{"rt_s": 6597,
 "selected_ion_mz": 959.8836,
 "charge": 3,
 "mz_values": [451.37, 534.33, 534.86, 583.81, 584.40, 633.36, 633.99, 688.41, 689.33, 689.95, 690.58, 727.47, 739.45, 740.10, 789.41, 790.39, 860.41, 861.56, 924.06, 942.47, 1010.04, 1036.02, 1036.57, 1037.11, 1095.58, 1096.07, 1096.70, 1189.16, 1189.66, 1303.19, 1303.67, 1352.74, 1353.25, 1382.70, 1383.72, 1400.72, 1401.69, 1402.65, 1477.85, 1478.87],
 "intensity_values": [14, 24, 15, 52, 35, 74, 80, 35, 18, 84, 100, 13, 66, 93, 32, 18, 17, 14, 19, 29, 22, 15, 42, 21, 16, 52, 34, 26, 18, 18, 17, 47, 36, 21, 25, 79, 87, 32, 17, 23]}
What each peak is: 688.41 (y6), 789.41 (y7 +T), 860.41 (y8 +A), 1303.67 (y13), 1400.72 (y14 +P), 534.33 (b8++), 583.81 (b9++ +V), 633.36 (b10++ +V), 689.95 (b11++ +L), 1477.85 (b12 +V), 739.45 (b12++), 924.06 (b16++), 1010.04 (b18++ +AT), 1096.07 (b20++ +AT), 1189.16 (b22++ +GE), 1303.19 (b24++ +DL), 1352.74 (b25++ +V), 1382.70 (y14-H2O), 1383.72 (y14-NH3), 1036.02 (b19-H2O++), 689.33 (y6 13C), 790.39 (y7 13C), 1401.69 (y14 13C)
Peptide call: [+304.2071]-HGGIDAVLVVLVPTAVATATGEDLVR
Probability correct: 0.99
Modified residues: a TMTpro tag on the N-terminus
Chemical formula: C122[13C]7H218N32[15N]2O39
Monoisotopic mass: 2876.6296 Da
Error: -0.2 ppm
Explained intensity: 59%
Bonds covered: 13 of 25
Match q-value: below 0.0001
Protein: Protein acetyltransferase (KY5_7217, A0A291QLA6)
Residues: 556-581
Protein's organism: Streptomyces formicae
Observed mass: 2876.629 Da
Order taken from the database: H1-L8, T14-V16, A17-T18, G21-E22, D23-L24

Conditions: Organism: Streptomyces formicae. enzyme=trypsin. MS instrument: Orbitrap Eclipse | fragmentation: CID. Expect fragment mass errors of up to 0.5 m/z.